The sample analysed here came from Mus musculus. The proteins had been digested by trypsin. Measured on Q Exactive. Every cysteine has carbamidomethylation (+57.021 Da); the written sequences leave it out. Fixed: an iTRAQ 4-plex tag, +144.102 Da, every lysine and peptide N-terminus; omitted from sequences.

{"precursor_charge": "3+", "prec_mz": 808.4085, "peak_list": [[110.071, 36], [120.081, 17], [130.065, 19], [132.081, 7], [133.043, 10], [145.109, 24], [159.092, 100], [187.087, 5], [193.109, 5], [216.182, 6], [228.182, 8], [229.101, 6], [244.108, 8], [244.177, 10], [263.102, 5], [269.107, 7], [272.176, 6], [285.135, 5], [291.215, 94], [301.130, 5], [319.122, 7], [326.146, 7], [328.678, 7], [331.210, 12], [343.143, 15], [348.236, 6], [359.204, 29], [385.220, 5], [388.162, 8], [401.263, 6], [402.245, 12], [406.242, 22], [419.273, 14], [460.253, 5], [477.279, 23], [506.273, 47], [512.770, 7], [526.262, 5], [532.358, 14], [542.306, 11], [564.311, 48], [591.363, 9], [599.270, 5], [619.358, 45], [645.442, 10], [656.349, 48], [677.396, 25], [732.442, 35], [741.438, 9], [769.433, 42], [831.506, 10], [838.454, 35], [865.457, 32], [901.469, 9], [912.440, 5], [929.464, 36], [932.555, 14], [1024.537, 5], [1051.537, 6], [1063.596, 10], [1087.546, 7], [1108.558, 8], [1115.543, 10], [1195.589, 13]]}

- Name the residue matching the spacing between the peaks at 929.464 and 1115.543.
  Here the gap is 186.079, a match for tryptophan (W) with its residue mass of 186.079.

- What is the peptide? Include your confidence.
  VSPNNLCWISGWGMLSADK, probability 99%

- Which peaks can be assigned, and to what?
  133.043 [Imm-C(cam)], 145.109 [tag ion], 159.092 [Imm-W], 216.182 [a1], 244.108 [int GW], 244.177 [b1], 291.215 [y1], 301.130 [int GWG], 326.146 [int PNN], 331.210 [b2], 388.162 [int NLC], 406.242 [y2], 460.253 [y3-NH3], 477.279 [y3], 542.306 [b4], 564.311 [y4], 656.349 [b5], 677.396 [y5], 741.438 [a6], 769.433 [b6], 865.457 [y7], 901.469 [a7], 912.440 [b7-NH3], 929.464 [b7], 1051.537 [y8], 1087.546 [a8], 1108.558 [y9], 1115.543 [b8], 1195.589 [y10]